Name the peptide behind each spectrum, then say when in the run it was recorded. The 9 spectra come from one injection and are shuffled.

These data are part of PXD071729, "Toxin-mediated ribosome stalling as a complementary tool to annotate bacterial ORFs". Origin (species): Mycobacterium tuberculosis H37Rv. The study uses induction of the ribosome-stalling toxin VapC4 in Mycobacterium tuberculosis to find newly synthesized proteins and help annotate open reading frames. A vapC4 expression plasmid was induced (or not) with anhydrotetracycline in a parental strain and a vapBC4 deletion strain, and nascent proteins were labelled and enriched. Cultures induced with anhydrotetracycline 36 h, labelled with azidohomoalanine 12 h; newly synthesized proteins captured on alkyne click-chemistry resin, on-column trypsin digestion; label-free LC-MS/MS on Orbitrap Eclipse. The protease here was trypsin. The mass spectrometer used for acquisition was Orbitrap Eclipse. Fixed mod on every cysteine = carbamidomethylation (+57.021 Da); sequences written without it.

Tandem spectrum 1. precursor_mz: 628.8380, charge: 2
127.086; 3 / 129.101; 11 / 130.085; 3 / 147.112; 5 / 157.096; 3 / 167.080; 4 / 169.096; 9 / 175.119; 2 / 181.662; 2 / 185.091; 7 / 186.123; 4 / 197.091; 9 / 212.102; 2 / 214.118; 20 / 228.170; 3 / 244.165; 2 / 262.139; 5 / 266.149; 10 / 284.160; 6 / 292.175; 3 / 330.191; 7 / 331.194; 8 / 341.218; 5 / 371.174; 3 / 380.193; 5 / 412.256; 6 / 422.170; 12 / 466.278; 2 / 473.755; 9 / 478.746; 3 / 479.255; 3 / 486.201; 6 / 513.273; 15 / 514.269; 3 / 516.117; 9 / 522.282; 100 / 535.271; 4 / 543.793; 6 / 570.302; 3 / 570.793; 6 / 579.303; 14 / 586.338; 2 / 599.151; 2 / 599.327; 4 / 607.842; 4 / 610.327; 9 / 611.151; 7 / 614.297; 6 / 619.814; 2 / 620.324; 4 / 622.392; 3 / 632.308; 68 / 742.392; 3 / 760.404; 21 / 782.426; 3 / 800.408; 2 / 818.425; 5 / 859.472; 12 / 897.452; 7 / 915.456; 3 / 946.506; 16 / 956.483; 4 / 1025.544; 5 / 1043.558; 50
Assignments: 522.282 -> y9(2+), 632.308 -> y5, 1043.558 -> y9, 760.404 -> y6, 214.118 -> b2, 946.506 -> y8, 513.273 -> y9-18(2+), 579.303 -> y10(2+), 422.170 -> y3, 859.472 -> y7, 129.101 -> y1-18, 266.149 -> internal-PSV-18, 473.755 -> y8(2+), 197.091 -> b2-17, 185.091 -> internal-PS, 284.160 -> internal-PSV, 486.201 -> internal-PICD, 614.297 -> y5-18, 570.793 -> y10-17(2+), 412.256 -> internal-PSVK, 262.139 -> y2, 147.112 -> y1, 380.193 -> b4-18, 1025.544 -> y9-18, 620.324 -> prec-17(2+), 186.123 -> a2, 167.080 -> internal-PS-18, 157.096 -> internal-PS-28, 371.174 -> internal-PIC, 130.085 -> y1-17, 742.392 -> y6-18, 622.392 -> internal-PSVKPI, 228.170 -> internal-VK, 570.302 -> y10-18(2+), 212.102 -> internal-NP
Suggested sequence: VNPSVKPICDK (0.99)
Recorded at 36.5 min

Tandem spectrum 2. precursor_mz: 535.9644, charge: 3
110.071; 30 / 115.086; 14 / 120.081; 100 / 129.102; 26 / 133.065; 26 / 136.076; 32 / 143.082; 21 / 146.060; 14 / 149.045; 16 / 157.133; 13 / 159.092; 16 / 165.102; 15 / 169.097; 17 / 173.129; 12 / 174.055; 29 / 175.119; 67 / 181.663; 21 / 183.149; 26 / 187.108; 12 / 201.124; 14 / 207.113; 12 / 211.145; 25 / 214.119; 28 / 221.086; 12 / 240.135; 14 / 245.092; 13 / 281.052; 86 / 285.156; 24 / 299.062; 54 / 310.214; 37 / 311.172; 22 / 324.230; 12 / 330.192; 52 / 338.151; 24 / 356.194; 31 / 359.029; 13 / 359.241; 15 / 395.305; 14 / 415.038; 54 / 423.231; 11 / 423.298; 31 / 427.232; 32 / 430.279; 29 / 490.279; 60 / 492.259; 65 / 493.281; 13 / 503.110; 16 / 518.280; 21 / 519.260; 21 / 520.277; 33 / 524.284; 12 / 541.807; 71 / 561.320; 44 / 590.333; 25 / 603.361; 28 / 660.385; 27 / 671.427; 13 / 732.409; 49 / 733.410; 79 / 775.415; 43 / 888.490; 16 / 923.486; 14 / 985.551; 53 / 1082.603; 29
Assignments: 541.807 -> y10(2+), 175.119 -> y1, 985.551 -> y9, 732.409 -> y15(2+), 561.320 -> y5, 775.415 -> y7, 520.277 -> internal-PPPLD, 427.232 -> b6, 356.194 -> b5, 430.279 -> y4, 1082.603 -> y10, 214.119 -> b3, 660.385 -> y6, 590.333 -> y11(2+), 285.156 -> b4, 311.172 -> internal-AAAP, 143.082 -> b2, 888.490 -> y8, 359.241 -> y3, 240.135 -> internal-AAP, 115.086 -> a2, 493.281 -> y9(2+), 524.284 -> b7
Suggested sequence: AAAAAAPPPLDVMAALR (0.99)
Recorded at 104.9 min

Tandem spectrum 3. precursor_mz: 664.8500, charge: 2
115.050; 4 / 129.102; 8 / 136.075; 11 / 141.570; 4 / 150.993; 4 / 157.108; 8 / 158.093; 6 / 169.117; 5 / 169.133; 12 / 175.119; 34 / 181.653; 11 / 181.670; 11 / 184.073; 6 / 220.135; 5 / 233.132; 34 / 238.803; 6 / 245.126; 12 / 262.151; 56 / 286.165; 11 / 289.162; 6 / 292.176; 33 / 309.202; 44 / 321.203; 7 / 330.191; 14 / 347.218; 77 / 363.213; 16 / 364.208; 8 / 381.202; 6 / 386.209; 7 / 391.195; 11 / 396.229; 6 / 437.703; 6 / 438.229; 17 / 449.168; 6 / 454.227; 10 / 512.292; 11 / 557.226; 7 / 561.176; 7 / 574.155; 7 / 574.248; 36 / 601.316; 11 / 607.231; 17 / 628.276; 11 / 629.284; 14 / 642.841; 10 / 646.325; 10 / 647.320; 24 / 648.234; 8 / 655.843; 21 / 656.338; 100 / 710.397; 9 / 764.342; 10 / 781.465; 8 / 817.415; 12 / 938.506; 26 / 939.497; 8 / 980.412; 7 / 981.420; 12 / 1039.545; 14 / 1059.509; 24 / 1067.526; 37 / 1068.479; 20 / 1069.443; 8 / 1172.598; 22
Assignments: 656.338 -> prec-17(2+), 262.151 -> y2, 309.202 -> b3-18, 175.119 -> y1, 938.506 -> b10, 1059.509 -> y11, 1172.598 -> y12, 655.843 -> prec-18(2+), 245.126 -> y2-17, 817.415 -> y7, 512.292 -> b6, 391.195 -> y3, 710.397 -> b8, 157.108 -> y1-18, 158.093 -> y1-17, 396.229 -> b9-18(2+)
Suggested sequence: RLGGGAPTVEESR (0.99)
Recorded at 35.2 min

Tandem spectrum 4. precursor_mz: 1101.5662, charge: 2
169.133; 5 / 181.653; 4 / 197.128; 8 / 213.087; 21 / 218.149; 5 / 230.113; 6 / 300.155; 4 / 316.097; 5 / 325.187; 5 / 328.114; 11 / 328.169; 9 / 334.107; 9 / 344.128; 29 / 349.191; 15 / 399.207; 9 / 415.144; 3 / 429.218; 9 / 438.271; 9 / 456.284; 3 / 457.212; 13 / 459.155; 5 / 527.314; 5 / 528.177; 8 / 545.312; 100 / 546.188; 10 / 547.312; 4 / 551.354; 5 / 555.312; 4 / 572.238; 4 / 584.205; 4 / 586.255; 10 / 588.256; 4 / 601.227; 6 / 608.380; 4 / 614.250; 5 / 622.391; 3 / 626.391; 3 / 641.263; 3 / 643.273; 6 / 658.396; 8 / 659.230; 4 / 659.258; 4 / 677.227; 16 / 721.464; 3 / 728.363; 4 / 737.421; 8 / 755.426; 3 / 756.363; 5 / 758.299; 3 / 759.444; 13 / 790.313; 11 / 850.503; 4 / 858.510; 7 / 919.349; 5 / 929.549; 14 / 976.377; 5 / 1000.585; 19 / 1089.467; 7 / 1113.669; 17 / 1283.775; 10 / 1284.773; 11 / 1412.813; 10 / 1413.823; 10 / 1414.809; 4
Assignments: 545.312 -> y5, 344.128 -> internal-PDM, 213.087 -> internal-DP, 1000.585 -> y10, 1113.669 -> y11, 677.227 -> b6, 349.191 -> y3, 929.549 -> y9, 759.444 -> y7, 457.212 -> internal-PDMI, 790.313 -> b7, 328.114 -> internal-DPD, 1284.773 -> y13 isotope, 1283.775 -> y13, 1413.823 -> y14 isotope, 586.255 -> internal-PDMIE, 1412.813 -> y14, 546.188 -> b5, 328.169 -> internal-PVM, 334.107 -> b3, 399.207 -> internal-PVMA, 528.177 -> b5-18, 658.396 -> y6, 197.128 -> internal-PV, 1089.467 -> b10, 858.510 -> y8, 643.273 -> internal-PDMIEG, 218.149 -> y2, 976.377 -> b9, 169.133 -> internal-PV-28, 459.155 -> internal-DPDM, 316.097 -> b3-18, 919.349 -> b8, 300.155 -> internal-IEG, 415.144 -> internal-SDPD
Suggested sequence: MSDPDMIEGIIAAVTIPVMAK (0.99)
Recorded at 128.5 min

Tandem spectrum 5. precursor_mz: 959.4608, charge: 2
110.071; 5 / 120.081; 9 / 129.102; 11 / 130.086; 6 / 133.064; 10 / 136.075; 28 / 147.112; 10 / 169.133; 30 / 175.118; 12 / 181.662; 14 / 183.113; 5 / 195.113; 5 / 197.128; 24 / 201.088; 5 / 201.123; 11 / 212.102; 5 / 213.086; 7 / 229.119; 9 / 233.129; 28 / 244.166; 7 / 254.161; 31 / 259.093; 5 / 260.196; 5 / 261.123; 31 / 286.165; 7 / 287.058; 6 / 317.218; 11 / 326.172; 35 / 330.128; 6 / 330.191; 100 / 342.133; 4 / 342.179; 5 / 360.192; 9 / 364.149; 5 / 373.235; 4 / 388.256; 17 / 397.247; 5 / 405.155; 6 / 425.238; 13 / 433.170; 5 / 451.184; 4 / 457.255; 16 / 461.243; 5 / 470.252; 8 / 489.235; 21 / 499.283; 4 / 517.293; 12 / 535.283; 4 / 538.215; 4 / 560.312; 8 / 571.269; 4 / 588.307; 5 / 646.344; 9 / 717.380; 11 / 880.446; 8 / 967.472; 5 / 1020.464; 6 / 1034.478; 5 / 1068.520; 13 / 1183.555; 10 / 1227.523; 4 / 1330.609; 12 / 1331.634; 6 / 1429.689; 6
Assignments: 326.172 -> internal-PVE, 261.123 -> b2, 136.075 -> immonium Y, 233.129 -> a2, 489.235 -> b4, 388.256 -> y4, 1068.520 -> y10, 425.238 -> internal-PVEV, 517.293 -> y5, 1330.609 -> y12, 129.102 -> y1-18, 717.380 -> y7, 317.218 -> y3, 147.112 -> y1, 1183.555 -> y11, 120.081 -> immonium F, 646.344 -> y6, 360.192 -> b3, 560.312 -> a5, 880.446 -> y8, 130.086 -> y1-17, 330.128 -> internal-AEE, 1020.464 -> b9-18, 1429.689 -> y13, 342.179 -> b3-18, 364.149 -> internal-FDT, 260.196 -> y2, 967.472 -> y9, 588.307 -> b5, 499.283 -> y5-18, 451.184 -> internal-FDTS
Suggested sequence: YPVEVFDTSYAEEAGIK (0.99)
Recorded at 94.3 min

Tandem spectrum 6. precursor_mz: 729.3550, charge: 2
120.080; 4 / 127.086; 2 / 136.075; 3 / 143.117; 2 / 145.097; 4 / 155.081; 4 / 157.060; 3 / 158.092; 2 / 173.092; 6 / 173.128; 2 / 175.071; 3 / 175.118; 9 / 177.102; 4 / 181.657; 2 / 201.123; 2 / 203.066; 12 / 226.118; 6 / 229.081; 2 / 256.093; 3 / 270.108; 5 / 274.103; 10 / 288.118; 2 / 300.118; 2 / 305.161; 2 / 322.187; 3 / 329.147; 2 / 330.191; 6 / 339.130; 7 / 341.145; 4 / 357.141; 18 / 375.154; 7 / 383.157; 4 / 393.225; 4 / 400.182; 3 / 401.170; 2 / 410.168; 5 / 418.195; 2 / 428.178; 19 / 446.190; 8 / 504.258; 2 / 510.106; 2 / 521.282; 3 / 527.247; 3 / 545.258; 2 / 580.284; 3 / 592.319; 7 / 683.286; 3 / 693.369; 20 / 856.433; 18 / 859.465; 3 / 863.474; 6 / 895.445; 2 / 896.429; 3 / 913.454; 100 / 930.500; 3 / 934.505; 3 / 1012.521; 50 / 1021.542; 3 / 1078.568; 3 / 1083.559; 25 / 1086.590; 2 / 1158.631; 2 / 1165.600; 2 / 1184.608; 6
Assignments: 913.454 -> y8, 1012.521 -> y9, 1083.559 -> y10, 693.369 -> y6, 428.178 -> b5-18, 357.141 -> b4-18, 856.433 -> y7, 203.066 -> b2, 274.103 -> b3, 175.118 -> y1, 446.190 -> b5, 375.154 -> b4, 592.319 -> y5, 1184.608 -> y11, 173.092 -> internal-AT, 270.108 -> internal-DAT-18, 155.081 -> internal-AT-18, 393.225 -> y3, 120.080 -> immonium F, 145.097 -> internal-AT-28, 896.429 -> y8-17, 322.187 -> y2, 256.093 -> b3-18, 175.071 -> a2, 521.282 -> y4, 136.075 -> immonium Y, 527.247 -> b6-18, 305.161 -> y2-17, 545.258 -> b6, 895.445 -> y8-18, 504.258 -> y4-17, 288.118 -> internal-DAT, 158.092 -> y1-17, 418.195 -> a5
Suggested sequence: SDATAVGYTAQAFR (0.99)
Recorded at 66.1 min

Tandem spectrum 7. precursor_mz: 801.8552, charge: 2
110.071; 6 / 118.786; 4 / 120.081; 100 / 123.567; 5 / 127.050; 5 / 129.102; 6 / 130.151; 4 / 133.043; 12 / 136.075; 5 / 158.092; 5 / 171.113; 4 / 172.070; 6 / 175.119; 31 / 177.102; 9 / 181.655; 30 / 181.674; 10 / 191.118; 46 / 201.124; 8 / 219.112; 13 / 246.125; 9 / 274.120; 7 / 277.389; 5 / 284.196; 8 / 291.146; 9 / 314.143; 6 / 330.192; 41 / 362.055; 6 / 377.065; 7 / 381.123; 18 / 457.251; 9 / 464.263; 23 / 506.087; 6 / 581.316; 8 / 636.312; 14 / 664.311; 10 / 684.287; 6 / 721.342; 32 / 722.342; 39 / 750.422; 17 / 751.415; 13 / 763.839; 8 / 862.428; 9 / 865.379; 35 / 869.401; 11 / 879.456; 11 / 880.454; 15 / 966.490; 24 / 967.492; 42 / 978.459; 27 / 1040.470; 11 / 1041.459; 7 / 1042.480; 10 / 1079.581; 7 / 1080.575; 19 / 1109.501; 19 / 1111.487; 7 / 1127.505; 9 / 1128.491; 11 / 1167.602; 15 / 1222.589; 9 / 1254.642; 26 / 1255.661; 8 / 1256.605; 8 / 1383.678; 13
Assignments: 120.081 -> immonium F, 865.379 -> y9, 175.119 -> y1, 978.459 -> y10, 464.263 -> y4, 1109.501 -> y11, 381.123 -> b3, 636.312 -> y6, 133.043 -> immonium C(cam), 1222.589 -> y12, 158.092 -> y1-17, 136.075 -> immonium Y
Suggested sequence: GYCLMIGGDGDAFAR (0.99)
Recorded at 92.8 min

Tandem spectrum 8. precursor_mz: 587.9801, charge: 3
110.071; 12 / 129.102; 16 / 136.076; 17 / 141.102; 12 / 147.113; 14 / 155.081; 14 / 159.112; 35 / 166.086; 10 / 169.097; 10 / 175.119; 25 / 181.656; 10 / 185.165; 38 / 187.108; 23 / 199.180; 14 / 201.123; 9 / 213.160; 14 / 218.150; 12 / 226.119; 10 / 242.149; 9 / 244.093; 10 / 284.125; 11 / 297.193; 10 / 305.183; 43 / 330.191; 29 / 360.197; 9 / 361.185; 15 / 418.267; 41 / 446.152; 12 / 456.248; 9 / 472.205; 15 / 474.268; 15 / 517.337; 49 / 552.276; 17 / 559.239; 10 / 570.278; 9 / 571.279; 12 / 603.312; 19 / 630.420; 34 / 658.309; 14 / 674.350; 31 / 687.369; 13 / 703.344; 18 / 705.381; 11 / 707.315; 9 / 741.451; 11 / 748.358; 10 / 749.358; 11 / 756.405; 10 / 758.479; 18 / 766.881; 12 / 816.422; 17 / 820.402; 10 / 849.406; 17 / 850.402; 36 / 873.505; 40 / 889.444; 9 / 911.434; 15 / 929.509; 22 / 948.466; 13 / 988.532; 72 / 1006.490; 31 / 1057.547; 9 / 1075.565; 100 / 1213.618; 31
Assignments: 873.505 -> b9, 185.165 -> a2, 674.350 -> y6, 1213.618 -> y12, 175.119 -> y1, 603.312 -> y5, 474.268 -> y4, 361.185 -> y3, 213.160 -> b2, 766.881 -> y15-17(2+), 110.071 -> immonium H, 889.444 -> y8
Suggested sequence: VLQAHPGGLSQAEIGER (0.99)
Probably co-isolated: VSDDQIVLSAK, 2+, precursor 587.82. Ions: 147.113 -> y1, 187.108 -> b2, 218.150 -> y2, 305.183 -> y3, 418.267 -> y4, 517.337 -> y5, 630.420 -> y6, 658.309 -> b6, 758.479 -> y7, 988.532 -> y9, 1075.565 -> y10
Recorded at 57.3 min

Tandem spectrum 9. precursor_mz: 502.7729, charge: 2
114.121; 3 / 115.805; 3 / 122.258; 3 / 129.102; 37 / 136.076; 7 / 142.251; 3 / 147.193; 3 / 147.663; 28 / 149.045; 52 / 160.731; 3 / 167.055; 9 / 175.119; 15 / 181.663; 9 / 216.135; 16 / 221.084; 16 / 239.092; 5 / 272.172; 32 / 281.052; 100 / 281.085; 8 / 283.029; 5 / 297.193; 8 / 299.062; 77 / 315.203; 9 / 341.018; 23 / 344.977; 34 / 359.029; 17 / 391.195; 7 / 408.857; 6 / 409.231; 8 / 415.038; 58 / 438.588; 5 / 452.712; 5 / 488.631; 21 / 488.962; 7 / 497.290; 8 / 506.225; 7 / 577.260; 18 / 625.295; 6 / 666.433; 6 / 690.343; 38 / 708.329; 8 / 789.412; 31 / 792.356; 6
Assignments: 690.343 -> y6, 789.412 -> y7, 577.260 -> y5, 216.135 -> b2, 175.119 -> y1, 315.203 -> b3, 297.193 -> b3-18, 506.225 -> y4, 391.195 -> y3
Suggested sequence: SKVIADSER (0.99)
Recorded at 21.1 min